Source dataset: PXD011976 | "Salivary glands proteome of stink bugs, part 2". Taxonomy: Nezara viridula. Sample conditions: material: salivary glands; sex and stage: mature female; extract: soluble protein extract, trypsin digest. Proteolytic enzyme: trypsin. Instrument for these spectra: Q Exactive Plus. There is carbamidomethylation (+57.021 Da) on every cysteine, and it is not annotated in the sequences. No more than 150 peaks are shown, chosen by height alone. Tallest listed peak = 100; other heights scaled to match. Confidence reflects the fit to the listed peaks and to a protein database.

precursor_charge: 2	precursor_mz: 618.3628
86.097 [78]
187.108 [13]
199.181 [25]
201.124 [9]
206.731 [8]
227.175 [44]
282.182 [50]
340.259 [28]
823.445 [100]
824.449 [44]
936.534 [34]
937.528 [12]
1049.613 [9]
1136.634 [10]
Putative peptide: VSLLGSMLFLR - highly likely
Calculated mass: 1234.7108 Da
Precursor mass error: +0.2 ppm
Bond coverage: 4 of 10
Protein match: O-phosphoseryl-tRNA(Sec) selenium transferase (NEZAVI_LOCUS3982, A0A9P0H0Y1)
Protein's organism: Nezara viridula
Observed mass: 1234.711 Da
Peak assignments: imm L/I (86.097) | b2 (187.108) | LL-28 internal (199.181) | SL internal (201.124) | LL internal (227.175) | b3-18 (282.182) | y7 (823.445) | y7 M+1 (824.449) | y8 (936.534) | y9 (1049.613) | y10 (1136.634)